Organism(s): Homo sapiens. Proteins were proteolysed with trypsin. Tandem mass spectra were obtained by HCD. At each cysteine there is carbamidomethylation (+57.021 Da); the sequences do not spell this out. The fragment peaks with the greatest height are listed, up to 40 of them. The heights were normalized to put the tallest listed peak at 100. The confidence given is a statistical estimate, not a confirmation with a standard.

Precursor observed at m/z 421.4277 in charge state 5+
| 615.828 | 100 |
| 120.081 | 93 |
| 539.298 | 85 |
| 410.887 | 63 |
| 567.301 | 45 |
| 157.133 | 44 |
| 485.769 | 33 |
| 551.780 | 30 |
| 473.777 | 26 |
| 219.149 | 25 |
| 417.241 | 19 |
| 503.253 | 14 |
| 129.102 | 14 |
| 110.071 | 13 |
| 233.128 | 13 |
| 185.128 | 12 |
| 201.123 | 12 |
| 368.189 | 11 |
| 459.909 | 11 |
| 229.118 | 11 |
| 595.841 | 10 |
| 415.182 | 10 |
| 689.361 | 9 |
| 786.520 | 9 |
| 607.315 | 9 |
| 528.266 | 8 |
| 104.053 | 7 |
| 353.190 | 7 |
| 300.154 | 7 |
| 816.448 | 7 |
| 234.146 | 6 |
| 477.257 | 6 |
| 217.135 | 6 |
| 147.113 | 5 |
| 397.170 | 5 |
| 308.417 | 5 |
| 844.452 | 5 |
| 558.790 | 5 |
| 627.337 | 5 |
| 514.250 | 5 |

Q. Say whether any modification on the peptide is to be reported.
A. No, none to report.

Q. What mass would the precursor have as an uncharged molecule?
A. That works out to 2102.102 Da: (m/z − 1.00728) × 5.

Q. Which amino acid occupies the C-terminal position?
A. K, lysine.

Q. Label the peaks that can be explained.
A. 147.113: y1; 417.241: y7++; 485.769: y8++; 567.301: y9++; 615.828: y10++; 410.887: y10+++; 689.361: y11++; 459.909: y11+++; 353.190: y15^5; 229.118: b2; 528.266: b5; 627.337: b6; 129.102: y1-H2O; 816.448: y7-NH3; 477.257: y8-NH3++; 558.790: y9-NH3++; 607.315: y10-NH3++; 201.123: a2; 300.154: LEG internal; 415.182: DLEG internal; 110.071: H immonium; 120.081: F immonium

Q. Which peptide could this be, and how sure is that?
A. LDLEGVVFPYHPRGGRYK, probability 99%